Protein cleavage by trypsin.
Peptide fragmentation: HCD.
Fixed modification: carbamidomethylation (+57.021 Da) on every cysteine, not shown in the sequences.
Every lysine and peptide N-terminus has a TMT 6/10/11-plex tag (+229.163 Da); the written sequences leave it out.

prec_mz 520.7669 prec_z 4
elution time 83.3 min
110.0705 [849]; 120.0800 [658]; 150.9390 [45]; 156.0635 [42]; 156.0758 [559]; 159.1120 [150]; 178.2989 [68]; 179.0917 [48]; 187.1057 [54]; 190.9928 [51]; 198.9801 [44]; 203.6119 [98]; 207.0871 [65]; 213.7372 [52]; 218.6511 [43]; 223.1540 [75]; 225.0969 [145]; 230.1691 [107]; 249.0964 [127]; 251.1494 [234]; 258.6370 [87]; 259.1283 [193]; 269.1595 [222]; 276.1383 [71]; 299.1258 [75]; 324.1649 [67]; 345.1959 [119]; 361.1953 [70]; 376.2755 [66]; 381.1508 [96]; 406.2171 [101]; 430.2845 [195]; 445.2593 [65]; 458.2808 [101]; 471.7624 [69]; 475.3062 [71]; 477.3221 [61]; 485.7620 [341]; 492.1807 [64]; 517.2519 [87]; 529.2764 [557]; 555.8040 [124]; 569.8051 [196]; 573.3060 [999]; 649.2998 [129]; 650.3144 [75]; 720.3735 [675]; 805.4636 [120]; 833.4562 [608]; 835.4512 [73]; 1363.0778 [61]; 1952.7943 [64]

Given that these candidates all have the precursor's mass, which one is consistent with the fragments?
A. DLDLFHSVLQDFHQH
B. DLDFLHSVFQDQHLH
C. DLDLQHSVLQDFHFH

Option: B; peptide: DLDFLHSVFQDQHLH. Matched fragment ions of the b and y series: 7 for A, 12 for B and 4 for C.

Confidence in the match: confident
Peak labels:
| m/z | ion |
|---|---|
| 110.0705 | Imm-H |
| 120.0800 | Imm-F |
| 156.0758 | y1+ |
| 159.1120 | SV-CO internal |
| 187.1057 | SV internal |
| 203.6119 | y3++ |
| 207.0871 | HS-H2O internal |
| 225.0969 | HS internal |
| 230.1691 | whole tag |
| 251.1494 | y2-H2O+ |
| 259.1283 | y4-NH3++ |
| 269.1595 | y2+ |
| 324.1649 | HSV internal |
| 345.1959 | b1+ |
| 381.1508 | DQH internal |
| 406.2171 | y3+ |
| 430.2845 | a2+ |
| 458.2808 | b2+ |
| 485.7620 | b6++ |
| 517.2519 | y4-NH3+ |
| 529.2764 | b7++ |
| 569.8051 | b8-H2O++ |
| 573.3060 | b3+ |
| 649.2998 | y5+ |
| 720.3735 | b4+ |
| 805.4636 | a5+ |
| 833.4562 | b5+ |